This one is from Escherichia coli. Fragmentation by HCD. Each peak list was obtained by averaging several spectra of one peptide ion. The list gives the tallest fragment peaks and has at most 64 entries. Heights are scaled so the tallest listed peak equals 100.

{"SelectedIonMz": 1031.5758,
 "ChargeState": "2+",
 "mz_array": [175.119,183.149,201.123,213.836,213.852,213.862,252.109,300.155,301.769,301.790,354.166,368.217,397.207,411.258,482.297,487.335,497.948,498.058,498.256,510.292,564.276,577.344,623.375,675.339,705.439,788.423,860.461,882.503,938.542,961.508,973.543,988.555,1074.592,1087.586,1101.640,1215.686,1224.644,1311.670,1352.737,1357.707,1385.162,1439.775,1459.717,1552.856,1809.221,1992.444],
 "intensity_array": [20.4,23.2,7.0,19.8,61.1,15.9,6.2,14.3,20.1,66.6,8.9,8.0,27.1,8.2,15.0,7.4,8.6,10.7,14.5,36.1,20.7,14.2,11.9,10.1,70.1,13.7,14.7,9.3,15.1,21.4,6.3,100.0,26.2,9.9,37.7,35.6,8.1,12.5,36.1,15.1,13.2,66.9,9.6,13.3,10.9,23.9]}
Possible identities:
1. ADLPLLSHNLPADFAALRK, 0.99
Chemical formula: C94H152N26O26
Calculated monoisotopic mass: 2061.1371 Da
Backbone bonds with an ion: 11 of 18
Stretches of unproven order: A1-D2, P11-D13, F14-A15, A16-K19
Fragment ions: 988.555 is y9, 705.439 is y6, 1439.775 is y13, 1101.640 is y10, 510.292 is b5, 1352.737 is y12, 1215.686 is y11, 397.207 is b4, 1074.592 is b10, 961.508 is b9, 1357.707 is b13, 938.542 is y17^2, 482.297 is a5, 300.155 is b3, 1552.856 is y14, 623.375 is b6, 411.258 is internal PLLS, 487.335 is y4, 201.123 is internal LS, 252.109 is internal HN